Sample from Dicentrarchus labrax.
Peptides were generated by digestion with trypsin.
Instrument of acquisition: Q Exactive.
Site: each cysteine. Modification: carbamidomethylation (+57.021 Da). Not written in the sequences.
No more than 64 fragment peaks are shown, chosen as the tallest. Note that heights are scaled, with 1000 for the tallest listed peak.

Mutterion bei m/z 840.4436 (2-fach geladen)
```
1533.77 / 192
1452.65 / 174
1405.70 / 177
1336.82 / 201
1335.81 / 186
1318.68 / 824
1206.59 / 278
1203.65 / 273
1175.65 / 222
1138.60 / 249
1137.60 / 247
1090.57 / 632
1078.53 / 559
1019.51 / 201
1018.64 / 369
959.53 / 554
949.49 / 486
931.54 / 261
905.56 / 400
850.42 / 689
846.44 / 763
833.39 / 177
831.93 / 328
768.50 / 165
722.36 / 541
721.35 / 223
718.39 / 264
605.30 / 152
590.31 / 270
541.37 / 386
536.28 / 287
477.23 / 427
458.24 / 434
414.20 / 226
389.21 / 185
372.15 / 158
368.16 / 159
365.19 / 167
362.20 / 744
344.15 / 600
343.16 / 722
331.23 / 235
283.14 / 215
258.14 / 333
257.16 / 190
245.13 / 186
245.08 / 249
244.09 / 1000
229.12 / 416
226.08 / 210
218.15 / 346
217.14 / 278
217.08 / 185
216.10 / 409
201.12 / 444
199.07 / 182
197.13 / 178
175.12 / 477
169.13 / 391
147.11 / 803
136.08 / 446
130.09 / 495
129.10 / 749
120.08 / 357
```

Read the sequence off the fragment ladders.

Converting the precursor at m/z 840.4436 (2+) to neutral mass gives 1678.873 Da.

y ladder from the C-terminus, baseline water + proton = 19.018:
y1 147.11: +128.09 = K
y3 362.20: +215.09 = a gap (could be N + T, or Q + S, in either order)
y4 477.23: +115.03 = D
y5 590.31: +113.08 = L/I
y6 721.35: +131.04 = M
From the end of the y ladder to the whole peptide (MH+): 958.53 = residues left unassigned

Reading the b ions from the N-terminus, with a proton (1.007) as the start:
b? 458.24: +457.23 = residues left unassigned
b? 605.30: +147.06 = F
b? 718.39: +113.09 = L/I
b? 846.44: +128.05 = Q
b? 959.53: +113.09 = L/I
b? 1090.57: +131.04 = M
b? 1203.65: +113.08 = L/I
b? 1318.68: +115.03 = D
b? 1405.70: +87.02 = S
b? 1533.77: +128.07 = Q
Gap from the last b ion to MH+ - H2O: 128.10 = K

The steps fix <gap 457.23>FLQLMLDSQK, where a mass stands for residues that they leave open. L stands for leucine or isoleucine, which have the same mass.

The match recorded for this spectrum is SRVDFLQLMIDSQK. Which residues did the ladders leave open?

457.23 Da is SRVD, whose residues add up to 457.228.
Its calculated mass is 1678.871 Da, and the precursor gives 1678.873.

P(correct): 99%
Fragment annotation: 120.08 is Imm-F | 129.10 is y1-H2O | 130.09 is y1-NH3 | 147.11 is y1 | 257.16 is y2-H2O | 258.14 is y2-NH3 | 362.20 is y3 | 458.24 is b4 | 477.23 is y4 | 590.31 is y5 | 605.30 is b5 | 718.39 is b6 | 721.35 is y6 | 831.93 is precursor-NH3^2 | 846.44 is b7 | 931.54 is a8 | 959.53 is b8 | 1090.57 is b9 | 1175.65 is a10 | 1203.65 is b10 | 1318.68 is b11 | 1405.70 is b12 | 1533.77 is b13